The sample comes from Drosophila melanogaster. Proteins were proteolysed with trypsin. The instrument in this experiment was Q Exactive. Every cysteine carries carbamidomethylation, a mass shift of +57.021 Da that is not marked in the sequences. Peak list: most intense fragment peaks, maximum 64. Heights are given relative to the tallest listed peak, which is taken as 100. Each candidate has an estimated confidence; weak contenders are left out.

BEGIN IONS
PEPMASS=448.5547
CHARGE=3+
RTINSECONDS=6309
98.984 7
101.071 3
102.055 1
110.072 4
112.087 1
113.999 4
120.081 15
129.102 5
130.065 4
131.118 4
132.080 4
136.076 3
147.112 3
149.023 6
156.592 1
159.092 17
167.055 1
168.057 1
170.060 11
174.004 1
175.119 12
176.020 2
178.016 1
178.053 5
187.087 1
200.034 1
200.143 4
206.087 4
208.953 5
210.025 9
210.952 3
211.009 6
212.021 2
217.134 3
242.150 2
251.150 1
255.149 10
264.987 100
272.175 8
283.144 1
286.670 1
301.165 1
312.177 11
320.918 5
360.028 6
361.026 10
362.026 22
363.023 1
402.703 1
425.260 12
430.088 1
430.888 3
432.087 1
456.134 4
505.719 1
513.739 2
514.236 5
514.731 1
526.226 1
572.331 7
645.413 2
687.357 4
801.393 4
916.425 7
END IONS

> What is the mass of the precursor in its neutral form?
1342.642 Da. Working: subtract the proton mass 1.00728 from the m/z, then multiply by 3.

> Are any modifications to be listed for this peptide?
Negative.

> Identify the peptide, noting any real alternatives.
WLQDNDFLHR
Probability: 0.99
Could also be: none found

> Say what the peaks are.
W immonium (159.092) | F immonium (120.081) | y1 (175.119) | y3 (425.260) | y2 (312.177) | a2 (272.175) | y7 (916.425) | y4 (572.331) | y8-NH3^2 (514.236) | H immonium (110.072) | y5 (687.357) | y6 (801.393) | Q immonium (101.071) | y8-H2O^2 (513.739) | b4-NH3 (526.226) | y4^2 (286.670) | y2^2 (156.592) | R-NH3 immonium (112.087)

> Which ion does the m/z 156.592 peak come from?
m/z 156.592, ion y2^2, the last 2 residues (HR), charge 2+.

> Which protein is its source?
Adiponectin receptor protein (AdipoR, Q9VCY8), residues 172 to 181 (shared; other genes: 1).